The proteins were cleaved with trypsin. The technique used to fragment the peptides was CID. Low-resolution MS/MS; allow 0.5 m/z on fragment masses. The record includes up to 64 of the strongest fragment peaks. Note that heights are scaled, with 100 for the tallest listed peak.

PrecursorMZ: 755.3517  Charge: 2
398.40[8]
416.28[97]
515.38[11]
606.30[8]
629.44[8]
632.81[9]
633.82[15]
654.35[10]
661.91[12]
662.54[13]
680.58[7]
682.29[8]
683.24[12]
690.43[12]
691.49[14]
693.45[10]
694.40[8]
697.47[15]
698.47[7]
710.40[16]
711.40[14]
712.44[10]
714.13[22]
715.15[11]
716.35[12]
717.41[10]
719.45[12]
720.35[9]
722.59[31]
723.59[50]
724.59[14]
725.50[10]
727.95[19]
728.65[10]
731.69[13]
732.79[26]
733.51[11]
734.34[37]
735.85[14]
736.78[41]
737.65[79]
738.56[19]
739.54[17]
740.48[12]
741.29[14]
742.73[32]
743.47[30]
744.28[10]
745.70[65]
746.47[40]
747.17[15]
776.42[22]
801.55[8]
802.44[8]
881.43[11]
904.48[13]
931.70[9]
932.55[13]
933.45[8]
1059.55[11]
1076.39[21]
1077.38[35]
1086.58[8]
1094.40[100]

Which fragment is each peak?
416.28 y(4)+
515.38 y(5)+
629.44 y(6)+
743.47 y(7)+
1086.58 y(10)+
654.35 b(5)+
881.43 b(7)+
1094.40 b(9)+
744.28 y(7)+ isotope

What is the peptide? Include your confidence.
#1 M(+15.99)FEETLNNVPDGK - 99%

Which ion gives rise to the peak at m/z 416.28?
The signal at m/z 416.28 is annotated y(4)+: the last 4 residues (PDGK), charge 1+.

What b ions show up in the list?
b5, b7 and b9.

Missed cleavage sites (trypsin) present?
No, none.